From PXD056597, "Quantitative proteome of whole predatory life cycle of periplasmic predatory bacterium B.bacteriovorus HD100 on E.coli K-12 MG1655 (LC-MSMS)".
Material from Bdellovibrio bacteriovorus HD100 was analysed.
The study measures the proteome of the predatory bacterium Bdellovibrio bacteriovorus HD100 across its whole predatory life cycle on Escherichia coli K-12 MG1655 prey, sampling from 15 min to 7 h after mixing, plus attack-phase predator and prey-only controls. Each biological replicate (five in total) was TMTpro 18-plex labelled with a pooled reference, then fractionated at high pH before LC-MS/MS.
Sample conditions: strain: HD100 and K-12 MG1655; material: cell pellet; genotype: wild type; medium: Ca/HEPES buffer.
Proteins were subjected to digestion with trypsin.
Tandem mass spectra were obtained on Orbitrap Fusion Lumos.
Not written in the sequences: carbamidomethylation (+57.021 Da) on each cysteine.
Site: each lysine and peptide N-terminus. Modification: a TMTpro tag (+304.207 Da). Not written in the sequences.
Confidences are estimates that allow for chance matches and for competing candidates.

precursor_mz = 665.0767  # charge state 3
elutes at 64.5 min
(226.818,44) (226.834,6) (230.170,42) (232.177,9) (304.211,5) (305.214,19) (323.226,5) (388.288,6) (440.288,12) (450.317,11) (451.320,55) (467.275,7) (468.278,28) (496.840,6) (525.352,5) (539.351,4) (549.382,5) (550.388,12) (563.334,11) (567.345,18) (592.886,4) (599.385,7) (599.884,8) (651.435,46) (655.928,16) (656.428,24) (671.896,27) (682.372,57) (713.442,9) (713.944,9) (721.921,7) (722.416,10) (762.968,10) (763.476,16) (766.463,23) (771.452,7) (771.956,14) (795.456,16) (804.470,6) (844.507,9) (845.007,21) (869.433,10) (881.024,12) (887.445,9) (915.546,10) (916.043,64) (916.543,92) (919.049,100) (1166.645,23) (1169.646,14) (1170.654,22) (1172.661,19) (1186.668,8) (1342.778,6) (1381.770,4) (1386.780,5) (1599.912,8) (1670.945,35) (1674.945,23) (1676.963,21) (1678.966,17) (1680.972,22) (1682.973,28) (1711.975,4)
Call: YVDIKDTVK - 0.99
PTMs: only the fixed ones
Calculated mass: 1992.2077 Da
Explained intensity: 32%
Bonds covered: 8 of 8
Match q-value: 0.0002
Protein: ATP synthase subunit beta (atpD, Q6MGM7)
Position in protein: 424-432
Protein's organism: Bdellovibrio bacteriovorus
Peaks accounted for:
305.214 → whole tag
451.320 → y1
468.278 → b1
539.351 → a2
550.388 → y2
567.345 → b2
599.884 → y5(2+)
651.435 → y3
656.428 → y6(2+)
671.896 → b6(2+)
682.372 → b3
713.944 → y7(2+)
722.416 → b7(2+)
763.476 → y8(2+)
766.463 → y4
771.956 → b8(2+)
795.456 → b4
1342.778 → b6